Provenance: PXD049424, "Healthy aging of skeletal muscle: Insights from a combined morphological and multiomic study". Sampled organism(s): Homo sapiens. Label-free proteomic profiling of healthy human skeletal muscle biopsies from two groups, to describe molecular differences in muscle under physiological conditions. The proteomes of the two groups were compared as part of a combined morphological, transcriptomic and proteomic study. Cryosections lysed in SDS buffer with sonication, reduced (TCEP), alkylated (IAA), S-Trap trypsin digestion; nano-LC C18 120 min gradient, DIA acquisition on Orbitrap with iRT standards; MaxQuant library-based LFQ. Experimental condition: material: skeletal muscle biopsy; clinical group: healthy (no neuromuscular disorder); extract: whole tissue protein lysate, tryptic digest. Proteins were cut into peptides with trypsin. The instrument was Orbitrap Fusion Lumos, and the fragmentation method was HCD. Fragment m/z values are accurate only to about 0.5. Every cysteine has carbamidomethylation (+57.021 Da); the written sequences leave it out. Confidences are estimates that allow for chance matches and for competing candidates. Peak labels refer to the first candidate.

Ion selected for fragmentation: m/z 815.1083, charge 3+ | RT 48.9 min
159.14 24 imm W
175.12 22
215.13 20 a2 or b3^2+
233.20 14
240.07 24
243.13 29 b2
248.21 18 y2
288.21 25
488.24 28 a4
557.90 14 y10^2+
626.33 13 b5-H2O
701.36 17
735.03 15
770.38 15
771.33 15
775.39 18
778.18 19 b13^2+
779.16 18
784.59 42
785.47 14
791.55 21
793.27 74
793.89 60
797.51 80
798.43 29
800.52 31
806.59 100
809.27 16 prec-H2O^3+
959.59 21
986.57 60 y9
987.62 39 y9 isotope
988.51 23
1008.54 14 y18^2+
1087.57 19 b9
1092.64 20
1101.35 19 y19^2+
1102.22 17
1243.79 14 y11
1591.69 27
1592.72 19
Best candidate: IEWSKNETVIEKPTDALQITK (prob. 99%)
Modifications: none
Elemental formula: C109H179N27O36
Precursor mass error: +1.0 ppm
Species: Homo sapiens